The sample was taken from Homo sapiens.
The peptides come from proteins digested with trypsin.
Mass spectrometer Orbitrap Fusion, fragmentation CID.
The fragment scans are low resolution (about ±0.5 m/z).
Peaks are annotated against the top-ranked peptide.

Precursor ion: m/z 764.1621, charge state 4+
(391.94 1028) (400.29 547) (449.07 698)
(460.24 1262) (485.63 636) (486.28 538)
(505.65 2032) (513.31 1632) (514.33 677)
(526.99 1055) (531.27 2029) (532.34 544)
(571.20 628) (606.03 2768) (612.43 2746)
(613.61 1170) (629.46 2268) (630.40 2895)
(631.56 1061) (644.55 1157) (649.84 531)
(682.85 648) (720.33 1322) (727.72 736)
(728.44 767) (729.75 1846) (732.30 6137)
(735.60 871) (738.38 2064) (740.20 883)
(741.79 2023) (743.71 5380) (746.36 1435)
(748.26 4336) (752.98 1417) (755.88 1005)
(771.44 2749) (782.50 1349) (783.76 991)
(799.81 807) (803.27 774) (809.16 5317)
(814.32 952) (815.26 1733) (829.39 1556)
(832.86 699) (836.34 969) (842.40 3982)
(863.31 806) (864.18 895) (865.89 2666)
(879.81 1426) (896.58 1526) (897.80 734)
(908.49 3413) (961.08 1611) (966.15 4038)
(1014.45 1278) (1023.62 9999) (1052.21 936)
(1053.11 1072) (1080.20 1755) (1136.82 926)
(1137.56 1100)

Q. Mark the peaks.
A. y4 at 460.24, y5 at 531.27, y6 at 630.40, y12^2+ at 649.84, y13^3+ at 485.63, y15^2+ at 829.39, y20^3+ at 720.33, y21^2+ at 1136.82, b2 at 400.29, b4 at 612.43, b5 at 782.50, b5^2+ at 391.94, b6 at 896.58, b6^2+ at 449.07, b17^2+ at 1052.21, b20^3+ at 809.16, b3 or y5-H2O at 513.31, y5 isotope at 532.34, b4 isotope at 613.61, y6 isotope at 631.56

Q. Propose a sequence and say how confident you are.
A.
  [TMT6plex]-AVIVK[Acetyl]NIDDGTSDRPYSHALVAGIDR - 0.99

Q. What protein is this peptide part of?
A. Large ribosomal subunit protein eL27 (RPL27, P61353), residues 23 to 48.

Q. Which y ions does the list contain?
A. y4, y5, y6, y12, y13, y15, y20 and y21.

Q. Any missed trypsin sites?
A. Count: 0.